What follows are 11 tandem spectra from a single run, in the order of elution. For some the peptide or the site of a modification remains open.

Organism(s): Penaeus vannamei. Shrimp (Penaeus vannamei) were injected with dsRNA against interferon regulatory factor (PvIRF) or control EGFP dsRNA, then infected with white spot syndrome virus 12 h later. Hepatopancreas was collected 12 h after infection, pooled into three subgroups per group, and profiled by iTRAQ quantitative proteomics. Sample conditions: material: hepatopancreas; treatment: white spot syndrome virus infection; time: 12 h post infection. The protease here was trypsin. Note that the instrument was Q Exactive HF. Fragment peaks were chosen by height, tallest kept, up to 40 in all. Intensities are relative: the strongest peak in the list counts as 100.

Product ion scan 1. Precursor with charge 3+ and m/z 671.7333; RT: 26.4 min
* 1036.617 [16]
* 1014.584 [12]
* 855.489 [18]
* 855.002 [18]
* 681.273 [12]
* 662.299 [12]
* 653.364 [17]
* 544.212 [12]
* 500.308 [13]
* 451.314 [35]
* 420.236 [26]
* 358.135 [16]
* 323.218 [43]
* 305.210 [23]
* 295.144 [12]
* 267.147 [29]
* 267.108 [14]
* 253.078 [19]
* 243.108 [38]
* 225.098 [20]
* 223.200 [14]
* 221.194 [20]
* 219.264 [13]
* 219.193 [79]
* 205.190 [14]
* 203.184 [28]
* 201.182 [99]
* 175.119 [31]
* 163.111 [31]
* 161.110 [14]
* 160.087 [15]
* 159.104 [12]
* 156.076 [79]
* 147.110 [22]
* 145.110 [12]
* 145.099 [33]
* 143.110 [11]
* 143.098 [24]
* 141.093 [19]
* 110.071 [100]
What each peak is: 451.31 = y1 +K[iTRAQ8plex], 1014.58 = y6, 420.24 = b1 +[iTRAQ8plex]-D, 500.31 = b3++ +FK[iTRAQ8plex], 110.07 = H immonium, 305.21 = whole tag
Top hit: [iTRAQ8plex]-DFK[iTRAQ8plex]PHESLK[iTRAQ8plex] (probable, 90%)

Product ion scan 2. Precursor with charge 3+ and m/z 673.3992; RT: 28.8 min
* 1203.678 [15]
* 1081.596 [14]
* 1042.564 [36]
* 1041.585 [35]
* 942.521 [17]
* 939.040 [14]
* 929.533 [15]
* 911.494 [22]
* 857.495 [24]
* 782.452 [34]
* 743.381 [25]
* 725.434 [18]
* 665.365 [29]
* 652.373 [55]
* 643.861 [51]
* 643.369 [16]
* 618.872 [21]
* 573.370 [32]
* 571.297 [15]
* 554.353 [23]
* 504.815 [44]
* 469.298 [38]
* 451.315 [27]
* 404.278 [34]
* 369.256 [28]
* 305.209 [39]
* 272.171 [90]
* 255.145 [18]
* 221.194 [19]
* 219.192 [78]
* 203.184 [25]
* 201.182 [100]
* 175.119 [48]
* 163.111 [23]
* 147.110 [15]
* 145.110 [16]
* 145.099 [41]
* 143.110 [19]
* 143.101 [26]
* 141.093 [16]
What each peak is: 175.12 = y1 +R, 272.17 = y2 +P, 725.43 = y7, 782.45 = y8 +G, 911.49 = y9 +E, 1081.60 = y11 +AV, 369.26 = b1++ +[iTRAQ8plex]-K[iTRAQ8plex], 469.30 = b3++ +AE, 504.82 = b4++ +A, 554.35 = b5++ +V, 618.87 = b6++ +E, 255.15 = y2-NH3
Top hit: [iTRAQ8plex]-K[iTRAQ8plex]AEAVEGPSVAVPR (confident, 99%)

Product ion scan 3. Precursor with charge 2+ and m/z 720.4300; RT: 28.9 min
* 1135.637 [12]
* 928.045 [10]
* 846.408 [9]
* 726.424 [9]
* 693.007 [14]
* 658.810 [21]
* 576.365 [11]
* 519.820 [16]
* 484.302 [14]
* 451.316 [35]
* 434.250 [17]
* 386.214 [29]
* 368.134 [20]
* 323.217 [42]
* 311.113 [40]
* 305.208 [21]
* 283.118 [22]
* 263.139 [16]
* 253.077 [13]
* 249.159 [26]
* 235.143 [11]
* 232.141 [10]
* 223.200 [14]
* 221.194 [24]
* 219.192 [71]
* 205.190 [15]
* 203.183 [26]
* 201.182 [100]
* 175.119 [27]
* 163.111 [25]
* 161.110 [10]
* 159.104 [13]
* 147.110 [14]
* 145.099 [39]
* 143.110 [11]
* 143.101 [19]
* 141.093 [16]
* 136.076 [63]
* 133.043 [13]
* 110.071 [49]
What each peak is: 451.32 = y1 +K[iTRAQ8plex], 434.25 = b1 +[iTRAQ8plex]-E, 110.07 = H immonium
Top hit: [iTRAQ8plex]-EHLASFK[iTRAQ8plex] (probable, 85%)

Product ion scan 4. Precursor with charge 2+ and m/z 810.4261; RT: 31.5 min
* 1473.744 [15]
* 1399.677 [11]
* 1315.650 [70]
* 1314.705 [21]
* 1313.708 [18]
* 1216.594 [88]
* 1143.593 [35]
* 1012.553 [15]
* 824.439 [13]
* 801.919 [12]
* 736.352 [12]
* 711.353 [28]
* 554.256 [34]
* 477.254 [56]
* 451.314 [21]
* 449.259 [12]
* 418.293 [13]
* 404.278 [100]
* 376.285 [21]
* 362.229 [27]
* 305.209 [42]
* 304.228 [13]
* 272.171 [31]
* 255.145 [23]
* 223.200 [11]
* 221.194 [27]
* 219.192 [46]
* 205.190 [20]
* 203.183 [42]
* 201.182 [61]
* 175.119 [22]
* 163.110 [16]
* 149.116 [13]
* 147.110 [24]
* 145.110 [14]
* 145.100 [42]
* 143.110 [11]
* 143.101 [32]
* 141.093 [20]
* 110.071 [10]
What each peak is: 175.12 = y1 +R, 554.26 = y4 +YSE, 1216.59 = y10, 404.28 = b1 +[iTRAQ8plex]-V, 376.29 = a1, 801.92 = p-NH3++, 110.07 = H immonium
Top hit: [iTRAQ8plex]-VPTHIVDYSER (possible, 50%); else [iTRAQ8plex]-GDSDRRQASAPR (unlikely, 20%)
Different peptides fit this precursor.

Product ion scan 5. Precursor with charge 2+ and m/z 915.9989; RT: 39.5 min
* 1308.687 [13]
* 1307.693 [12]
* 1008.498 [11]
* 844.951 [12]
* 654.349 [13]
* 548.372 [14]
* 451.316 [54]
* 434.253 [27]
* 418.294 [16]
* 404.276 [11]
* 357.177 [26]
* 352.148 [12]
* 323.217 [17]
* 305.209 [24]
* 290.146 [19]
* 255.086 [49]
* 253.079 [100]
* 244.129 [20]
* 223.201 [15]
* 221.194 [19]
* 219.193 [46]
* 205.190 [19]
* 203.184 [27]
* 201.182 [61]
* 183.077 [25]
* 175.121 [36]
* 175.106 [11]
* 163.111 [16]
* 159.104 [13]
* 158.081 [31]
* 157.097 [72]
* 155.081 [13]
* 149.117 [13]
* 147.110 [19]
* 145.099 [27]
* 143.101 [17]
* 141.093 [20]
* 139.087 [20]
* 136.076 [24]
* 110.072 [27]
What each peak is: 451.32 = y1 +K[iTRAQ8plex], 434.25 = b1 +[iTRAQ8plex]-E, 1008.50 = b7
Top hit: [iTRAQ8plex]-EMGTVADQMIK[iTRAQ8plex] (probable, 90%)

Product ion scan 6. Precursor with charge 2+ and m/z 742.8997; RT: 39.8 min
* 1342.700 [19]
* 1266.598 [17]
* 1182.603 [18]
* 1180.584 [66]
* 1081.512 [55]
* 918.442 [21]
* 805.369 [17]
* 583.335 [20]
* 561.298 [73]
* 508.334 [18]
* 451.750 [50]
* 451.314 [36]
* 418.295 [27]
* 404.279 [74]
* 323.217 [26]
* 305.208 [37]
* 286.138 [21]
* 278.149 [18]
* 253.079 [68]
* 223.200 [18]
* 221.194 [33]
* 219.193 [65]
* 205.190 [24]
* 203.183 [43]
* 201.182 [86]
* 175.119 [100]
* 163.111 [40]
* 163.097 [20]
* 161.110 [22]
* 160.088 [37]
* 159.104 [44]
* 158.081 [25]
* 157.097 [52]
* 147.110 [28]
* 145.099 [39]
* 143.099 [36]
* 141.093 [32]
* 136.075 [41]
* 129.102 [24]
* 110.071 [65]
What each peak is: 175.12 = y1 +R, 561.30 = y5, 805.37 = y7 +ED, 918.44 = y8 +I, 1081.51 = y9 +Y, 404.28 = b1 +[iTRAQ8plex]-V, 136.08 = Y immonium
Top hit: [iTRAQ8plex]-VYIEDSLGER (confident, 99%)

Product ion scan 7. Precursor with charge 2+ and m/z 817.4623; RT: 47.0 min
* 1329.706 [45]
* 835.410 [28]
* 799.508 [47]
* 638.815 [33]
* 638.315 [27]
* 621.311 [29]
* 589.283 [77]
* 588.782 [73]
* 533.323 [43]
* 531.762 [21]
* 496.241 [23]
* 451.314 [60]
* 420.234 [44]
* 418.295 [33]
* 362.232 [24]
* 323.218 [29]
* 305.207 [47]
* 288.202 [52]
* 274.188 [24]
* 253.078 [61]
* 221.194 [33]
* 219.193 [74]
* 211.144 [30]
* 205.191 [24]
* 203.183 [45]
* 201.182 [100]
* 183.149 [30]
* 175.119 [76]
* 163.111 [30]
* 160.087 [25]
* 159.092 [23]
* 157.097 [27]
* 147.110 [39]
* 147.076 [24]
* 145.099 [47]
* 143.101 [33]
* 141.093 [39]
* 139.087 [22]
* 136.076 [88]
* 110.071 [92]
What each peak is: 175.12 = y1 +R, 288.20 = y2 +L, 799.51 = y7, 362.23 = b1 +[iTRAQ8plex]-G, 621.31 = b4 +SGD, 835.41 = b6 +VD
Top hit: [iTRAQ8plex]-GSGDVDVGLLELR (probable, 90%)

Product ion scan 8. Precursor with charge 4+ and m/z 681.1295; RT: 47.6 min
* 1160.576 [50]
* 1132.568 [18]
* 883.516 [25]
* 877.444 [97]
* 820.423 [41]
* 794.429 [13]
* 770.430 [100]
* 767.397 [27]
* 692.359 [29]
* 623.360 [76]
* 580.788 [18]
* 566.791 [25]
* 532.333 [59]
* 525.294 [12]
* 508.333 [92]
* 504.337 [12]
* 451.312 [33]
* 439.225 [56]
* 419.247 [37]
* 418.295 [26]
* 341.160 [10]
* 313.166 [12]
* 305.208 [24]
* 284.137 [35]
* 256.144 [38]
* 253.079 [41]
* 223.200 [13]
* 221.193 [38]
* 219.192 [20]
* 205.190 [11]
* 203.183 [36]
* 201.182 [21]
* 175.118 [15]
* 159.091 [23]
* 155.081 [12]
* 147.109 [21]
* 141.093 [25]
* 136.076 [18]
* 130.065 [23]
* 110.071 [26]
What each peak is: 451.31 = y1 +K[iTRAQ8plex], 525.29 = b2 +[iTRAQ8plex]-GY, 767.40 = b4 +QN, 110.07 = H immonium, 136.08 = Y immonium
Top hit: [iTRAQ8plex]-GYQNVIGVPVLC[Carbamidomethyl]HVVSDEK[iTRAQ8plex] (possible, 60%)

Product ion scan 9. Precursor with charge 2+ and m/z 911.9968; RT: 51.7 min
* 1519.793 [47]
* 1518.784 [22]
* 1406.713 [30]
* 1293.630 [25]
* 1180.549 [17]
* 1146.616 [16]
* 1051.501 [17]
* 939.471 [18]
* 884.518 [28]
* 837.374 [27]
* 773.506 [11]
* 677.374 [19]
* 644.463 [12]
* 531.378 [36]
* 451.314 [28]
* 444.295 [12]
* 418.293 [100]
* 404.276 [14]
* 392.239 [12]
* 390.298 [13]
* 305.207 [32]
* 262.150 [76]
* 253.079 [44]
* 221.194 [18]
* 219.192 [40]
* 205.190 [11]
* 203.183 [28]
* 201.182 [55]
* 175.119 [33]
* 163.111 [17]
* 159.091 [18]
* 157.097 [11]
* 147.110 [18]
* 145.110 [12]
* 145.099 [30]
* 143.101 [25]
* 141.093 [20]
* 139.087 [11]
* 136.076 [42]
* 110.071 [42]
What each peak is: 175.12 = y1 +R, 444.30 = y4 +LGV, 884.52 = y8, 1146.62 = y10 +FD, 392.24 = b1 +[iTRAQ8plex]-S, 677.37 = b4 +GLD, 939.47 = b6 +FD
Top hit: [iTRAQ8plex]-SGLDFDTPLELGVR (probable, 90%)

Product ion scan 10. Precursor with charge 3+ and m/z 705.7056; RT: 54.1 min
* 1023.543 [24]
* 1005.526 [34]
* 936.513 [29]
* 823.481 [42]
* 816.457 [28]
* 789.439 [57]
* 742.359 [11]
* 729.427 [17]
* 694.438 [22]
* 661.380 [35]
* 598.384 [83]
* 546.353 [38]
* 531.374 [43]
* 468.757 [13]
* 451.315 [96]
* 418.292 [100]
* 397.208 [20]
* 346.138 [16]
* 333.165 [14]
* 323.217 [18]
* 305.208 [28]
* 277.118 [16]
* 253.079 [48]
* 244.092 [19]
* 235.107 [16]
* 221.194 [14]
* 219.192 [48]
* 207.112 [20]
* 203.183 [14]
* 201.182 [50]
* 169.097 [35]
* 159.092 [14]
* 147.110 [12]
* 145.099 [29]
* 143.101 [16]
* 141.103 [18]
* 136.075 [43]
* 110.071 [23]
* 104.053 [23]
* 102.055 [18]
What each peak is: 451.32 = y1 +K[iTRAQ8plex], 598.38 = y2 +F, 729.43 = y3 +M, 816.46 = y4 +S, 418.29 = b1 +[iTRAQ8plex]-I, 546.35 = b2 +Q, 661.38 = b3 +D, 789.44 = b4 +Q, 936.51 = b5 +F, 1023.54 = b6 +S, 1005.53 = b6-H2O, 207.11 = internal FS-CO, 235.11 = internal FS, 244.09 = internal QD, 277.12 = internal FE, 102.06 = E immonium, 104.05 = M immonium
Top hit: [iTRAQ8plex]-IQDQFSFESMFK[iTRAQ8plex] (confident, 99%)

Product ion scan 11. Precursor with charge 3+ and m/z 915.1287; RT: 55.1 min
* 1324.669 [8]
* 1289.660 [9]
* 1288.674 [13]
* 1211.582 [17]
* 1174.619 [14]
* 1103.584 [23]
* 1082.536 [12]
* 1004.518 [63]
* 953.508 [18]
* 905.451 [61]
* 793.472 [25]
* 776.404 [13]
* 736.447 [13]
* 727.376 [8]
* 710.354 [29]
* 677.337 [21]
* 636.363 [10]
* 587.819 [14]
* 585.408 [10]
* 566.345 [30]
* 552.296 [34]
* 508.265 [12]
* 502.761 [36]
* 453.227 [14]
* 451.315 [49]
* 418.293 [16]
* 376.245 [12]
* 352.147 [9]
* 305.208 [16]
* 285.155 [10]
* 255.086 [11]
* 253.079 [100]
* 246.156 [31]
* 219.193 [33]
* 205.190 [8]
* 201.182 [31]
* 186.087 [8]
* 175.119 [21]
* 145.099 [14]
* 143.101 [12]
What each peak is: 451.32 = y1 +K[iTRAQ8plex], 566.35 = y2 +D, 736.45 = y4 +GL, 793.47 = y5 +G, 953.51 = y6 +C[Carbamidomethyl], 1082.54 = y7 +E, 1211.58 = y8 +E, 1324.67 = y9 +I, 376.25 = b1 +[iTRAQ8plex]-A, 677.34 = b4 +GED, 776.40 = b5 +V, 905.45 = b6 +E, 1004.52 = b7 +V, 1103.58 = b8 +V, 1174.62 = b9 +A, 1288.67 = b10 +N, 186.09 = internal AN, 285.16 = internal VAN
Top hit: [iTRAQ8plex]-AGEDVEVVANMIEEC[Carbamidomethyl]GGLDK[iTRAQ8plex] (confident, 99%)